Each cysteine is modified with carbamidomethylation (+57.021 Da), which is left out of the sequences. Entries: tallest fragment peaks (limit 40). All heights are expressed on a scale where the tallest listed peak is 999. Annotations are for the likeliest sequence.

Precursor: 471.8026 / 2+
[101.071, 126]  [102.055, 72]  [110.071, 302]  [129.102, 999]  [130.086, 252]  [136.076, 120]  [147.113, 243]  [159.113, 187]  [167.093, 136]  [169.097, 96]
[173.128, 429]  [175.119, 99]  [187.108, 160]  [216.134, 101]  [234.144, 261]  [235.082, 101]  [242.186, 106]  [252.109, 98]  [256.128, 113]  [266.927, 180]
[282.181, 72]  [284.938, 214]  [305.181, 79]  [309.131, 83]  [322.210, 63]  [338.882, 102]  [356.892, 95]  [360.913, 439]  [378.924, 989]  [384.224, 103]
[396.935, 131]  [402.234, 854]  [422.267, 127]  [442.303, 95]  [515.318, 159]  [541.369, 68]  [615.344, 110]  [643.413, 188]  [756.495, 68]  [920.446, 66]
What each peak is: y1 +K at 147.11, y2 +S at 234.14, y3 +A at 305.18, y4 +P at 402.23, y5 +I at 515.32, y6 +K at 643.41, y6²⁺ at 322.21, y7 +I at 756.50, y8²⁺ +S at 422.27, b2 +VS at 187.11, b5 +IKI at 541.37, y1-H2O at 129.10, y1-NH3 at 130.09, y2-H2O at 216.13, y4-H2O at 384.22, b2-H2O at 169.10, b3-H2O at 282.18, a2 at 159.11, internal PAS at 256.13, internal SIKI at 442.30
What it could be:
* VSIKIPASK, probability 99%
Mods: none
Chemical formula: C43H79N11O12
Calculated monoisotopic mass: 941.5910 Da
Cleavages seen: 8 of 8
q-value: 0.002
Protein: Complement C3 (C3, A6KQR3)
Organism: Rattus norvegicus
Observed mass: 941.591 Da
Order not shown by the fragments: none

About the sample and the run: The specimen is from Rattus norvegicus. The enzyme used for digestion was trypsin.